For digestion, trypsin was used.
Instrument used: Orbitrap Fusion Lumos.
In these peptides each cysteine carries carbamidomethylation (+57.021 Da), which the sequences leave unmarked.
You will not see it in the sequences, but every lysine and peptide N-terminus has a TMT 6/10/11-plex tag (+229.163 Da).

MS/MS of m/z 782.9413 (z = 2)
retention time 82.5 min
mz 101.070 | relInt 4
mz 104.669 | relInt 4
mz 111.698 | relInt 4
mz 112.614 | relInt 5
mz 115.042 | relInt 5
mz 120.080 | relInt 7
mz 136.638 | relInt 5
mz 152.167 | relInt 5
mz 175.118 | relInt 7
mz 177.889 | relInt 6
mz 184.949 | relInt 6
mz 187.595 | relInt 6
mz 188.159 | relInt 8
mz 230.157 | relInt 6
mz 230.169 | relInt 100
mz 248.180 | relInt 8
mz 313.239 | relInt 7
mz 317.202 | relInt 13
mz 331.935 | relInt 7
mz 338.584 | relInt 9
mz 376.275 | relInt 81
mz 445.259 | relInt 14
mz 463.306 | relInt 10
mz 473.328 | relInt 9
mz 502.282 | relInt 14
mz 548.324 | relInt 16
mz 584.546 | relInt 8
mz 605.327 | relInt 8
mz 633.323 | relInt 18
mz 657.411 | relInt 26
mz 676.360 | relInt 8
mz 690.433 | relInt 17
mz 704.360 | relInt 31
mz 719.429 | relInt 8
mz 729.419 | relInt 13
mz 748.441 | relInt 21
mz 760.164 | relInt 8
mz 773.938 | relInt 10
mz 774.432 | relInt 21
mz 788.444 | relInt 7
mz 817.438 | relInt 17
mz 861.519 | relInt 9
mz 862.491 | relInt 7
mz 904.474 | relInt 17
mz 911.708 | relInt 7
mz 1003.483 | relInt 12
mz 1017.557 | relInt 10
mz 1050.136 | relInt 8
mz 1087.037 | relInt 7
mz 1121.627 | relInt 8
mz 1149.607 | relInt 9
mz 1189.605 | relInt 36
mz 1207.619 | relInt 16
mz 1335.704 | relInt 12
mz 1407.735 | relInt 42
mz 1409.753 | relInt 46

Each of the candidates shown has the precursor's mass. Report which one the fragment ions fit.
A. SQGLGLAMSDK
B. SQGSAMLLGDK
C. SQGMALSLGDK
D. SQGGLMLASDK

SQGMALSLGDK, labeled C. Looking at matched b and y ions, we get 5 for A, 8 for B, 13 for C and 5 for D.

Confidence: secure
Fragment matches: imm Q 101.070; tag ion 230.169; b1 317.202; y1 376.275; b2 445.259; b3 502.282; y3 548.324; a4 605.327; b4 633.323; a5 676.360; b5 704.360; y5 748.441; precursor-H2O^2 773.938; precursor-NH3^2 774.432; b6 817.438; y6 861.519; b7 904.474; b8 1017.557; b10 1189.605